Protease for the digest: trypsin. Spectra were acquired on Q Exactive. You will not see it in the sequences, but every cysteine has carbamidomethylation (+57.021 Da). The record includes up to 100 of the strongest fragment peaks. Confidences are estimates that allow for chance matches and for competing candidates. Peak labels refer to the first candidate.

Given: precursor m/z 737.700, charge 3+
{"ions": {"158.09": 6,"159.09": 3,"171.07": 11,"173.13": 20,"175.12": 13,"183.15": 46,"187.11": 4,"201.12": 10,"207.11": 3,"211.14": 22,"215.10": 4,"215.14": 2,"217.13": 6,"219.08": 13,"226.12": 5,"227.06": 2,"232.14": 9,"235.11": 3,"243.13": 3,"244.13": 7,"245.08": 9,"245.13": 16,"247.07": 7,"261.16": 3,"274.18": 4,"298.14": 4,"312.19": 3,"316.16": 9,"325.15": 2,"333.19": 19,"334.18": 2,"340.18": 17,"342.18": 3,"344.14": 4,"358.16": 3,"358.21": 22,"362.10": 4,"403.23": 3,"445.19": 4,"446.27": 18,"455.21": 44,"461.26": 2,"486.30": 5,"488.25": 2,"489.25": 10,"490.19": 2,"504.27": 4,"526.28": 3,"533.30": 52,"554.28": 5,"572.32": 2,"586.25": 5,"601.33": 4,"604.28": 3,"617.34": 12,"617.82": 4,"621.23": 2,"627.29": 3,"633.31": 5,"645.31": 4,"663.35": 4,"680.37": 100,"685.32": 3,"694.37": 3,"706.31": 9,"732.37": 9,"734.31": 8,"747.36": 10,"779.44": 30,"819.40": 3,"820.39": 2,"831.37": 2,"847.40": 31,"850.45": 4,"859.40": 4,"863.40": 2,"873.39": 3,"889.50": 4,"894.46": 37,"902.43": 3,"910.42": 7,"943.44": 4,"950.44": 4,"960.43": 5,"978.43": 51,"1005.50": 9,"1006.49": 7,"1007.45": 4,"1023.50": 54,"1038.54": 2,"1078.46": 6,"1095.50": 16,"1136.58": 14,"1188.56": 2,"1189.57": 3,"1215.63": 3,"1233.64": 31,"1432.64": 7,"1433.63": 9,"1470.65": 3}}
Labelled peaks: 175.12 is y1 | 232.14 is y2 | 333.19 is y3 | 446.27 is y4 | 533.30 is y5 | 680.37 is y6 | 779.44 is y7 | 894.46 is y8 | 1023.50 is y9 | 1136.58 is y10 | 1233.64 is y11 | 247.07 is b2 | 362.10 is b3 | 490.19 is b4 | 734.31 is b6 | 847.40 is b7 | 978.43 is b8 | 1188.56 is b10 | 1432.64 is b12 | 158.09 is y1-NH3 | 316.16 is y3-NH3 | 1005.50 is y9-H2O | 1215.63 is y11-H2O | 960.43 is b8-H2O | 219.08 is a2 | 819.40 is a7 | 950.44 is a8 | 173.13 is internal-SI-CO | 183.15 is internal-PI-CO | 187.11 is internal-DV-CO | 201.12 is internal-SI | 207.11 is internal-FS-CO | 211.14 is internal-PI | 215.10 is internal-DV | 215.14 is internal-IT | 217.13 is internal-PF-CO | 227.06 is internal-ED-H2O | 235.11 is internal-FS | 243.13 is internal-IE | 244.13 is internal-DK | 245.08 is internal-ED | 245.13 is internal-PF | 261.16 is internal-FL | 340.18 is internal-PIE | 342.18 is internal-LMP | 344.14 is internal-EDV | 358.16 is internal-IED | 358.21 is internal-PFL | 455.21 is internal-PIED | 486.30 is internal-KPFL | 488.25 is internal-DKPF | 489.25 is internal-PFLM | 554.28 is internal-PIEDV | 1433.63 is b12 M+1
Leading candidate: DMDKPFLMPIEDVFSITGR
Certainty: confident, 99%
Explained intensity: 80% | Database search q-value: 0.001 | Precursor neutral mass: 2210.078 Da | Order not fixed by the main ion series: D1-M2, P5-F6